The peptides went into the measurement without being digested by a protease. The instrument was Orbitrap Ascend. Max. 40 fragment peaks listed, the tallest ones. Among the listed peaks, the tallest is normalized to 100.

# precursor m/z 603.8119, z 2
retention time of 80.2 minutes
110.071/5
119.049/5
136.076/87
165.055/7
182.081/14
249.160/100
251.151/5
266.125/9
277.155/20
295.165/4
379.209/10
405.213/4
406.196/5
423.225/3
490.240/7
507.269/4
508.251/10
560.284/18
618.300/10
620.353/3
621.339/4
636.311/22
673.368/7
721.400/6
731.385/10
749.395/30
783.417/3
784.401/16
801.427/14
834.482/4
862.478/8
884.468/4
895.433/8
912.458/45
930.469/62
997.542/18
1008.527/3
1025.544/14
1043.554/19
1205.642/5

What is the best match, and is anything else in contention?
YLEQLHQLY, probability 99%

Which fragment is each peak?
imm H (110.071), imm Y (136.076), y1 (182.081), a2 (249.160), internal-LH (251.151), internal-HQ (266.125), b2 (277.155), y2 (295.165), internal-QLH (379.209), y3-18 (405.213), b3 (406.196), y3 (423.225), internal-QLHQ (507.269), internal-EQLH (508.251), y4 (560.284), y5 (673.368), b6 (784.401), y6 (801.427), a7 (884.468), b7-17 (895.433), b7 (912.458), y7 (930.469), a8 (997.542), b8 (1025.544), y8 (1043.554)

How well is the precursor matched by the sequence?
The theoretical m/z is 603.8113, which gives an error of +1.0 ppm.

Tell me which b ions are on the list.
b2, b3, b6, b7 and b8.